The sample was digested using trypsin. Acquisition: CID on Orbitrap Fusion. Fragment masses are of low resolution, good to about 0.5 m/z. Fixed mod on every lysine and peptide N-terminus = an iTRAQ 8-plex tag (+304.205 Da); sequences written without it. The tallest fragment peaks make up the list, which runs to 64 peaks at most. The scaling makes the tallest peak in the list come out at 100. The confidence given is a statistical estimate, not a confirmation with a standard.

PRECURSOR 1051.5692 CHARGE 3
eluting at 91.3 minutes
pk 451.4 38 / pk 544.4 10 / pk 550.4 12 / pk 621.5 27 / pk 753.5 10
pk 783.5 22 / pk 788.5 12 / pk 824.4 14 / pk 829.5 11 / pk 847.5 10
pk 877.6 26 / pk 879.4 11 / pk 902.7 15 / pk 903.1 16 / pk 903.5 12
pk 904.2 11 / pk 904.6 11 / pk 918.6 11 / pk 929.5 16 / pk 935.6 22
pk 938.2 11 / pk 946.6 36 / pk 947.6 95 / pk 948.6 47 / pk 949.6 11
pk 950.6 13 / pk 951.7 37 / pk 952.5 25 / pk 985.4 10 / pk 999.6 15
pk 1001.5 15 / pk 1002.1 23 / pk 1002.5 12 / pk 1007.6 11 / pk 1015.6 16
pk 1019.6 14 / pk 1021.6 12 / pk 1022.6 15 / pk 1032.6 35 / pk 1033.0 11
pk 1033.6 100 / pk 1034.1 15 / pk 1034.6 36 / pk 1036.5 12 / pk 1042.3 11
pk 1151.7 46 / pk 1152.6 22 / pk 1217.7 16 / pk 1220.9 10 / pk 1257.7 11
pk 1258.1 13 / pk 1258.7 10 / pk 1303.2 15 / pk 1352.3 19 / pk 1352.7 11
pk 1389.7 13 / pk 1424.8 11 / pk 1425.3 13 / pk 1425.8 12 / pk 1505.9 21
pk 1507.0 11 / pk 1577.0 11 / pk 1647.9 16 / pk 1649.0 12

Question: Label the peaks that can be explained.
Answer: 451.4: y1, 544.4: b3, 550.4: y2, 621.5: y3, 753.5: y12++, 783.5: b6, 824.4: b15++, 918.6: y6-NH3, 935.6: y6, 951.7: b8, 952.5: b8 isotope, 1001.5: b19++ or y17++, 1022.6: b9, 1151.7: b10 or y8, 1257.7: b24-H2O++, 1505.9: y12, 1507.0: y12 isotope, 1577.0: y13 or b14, 1647.9: b15, 1649.0: b15 isotope

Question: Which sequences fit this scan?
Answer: APAPAAPAAEPQAEAPVASSEQSVAVK
ID confidence: secure
Runners-up: n/a

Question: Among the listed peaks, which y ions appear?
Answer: y1, y2, y3, y6 and y12.

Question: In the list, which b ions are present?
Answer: b3, b6, b8, b9 and b15.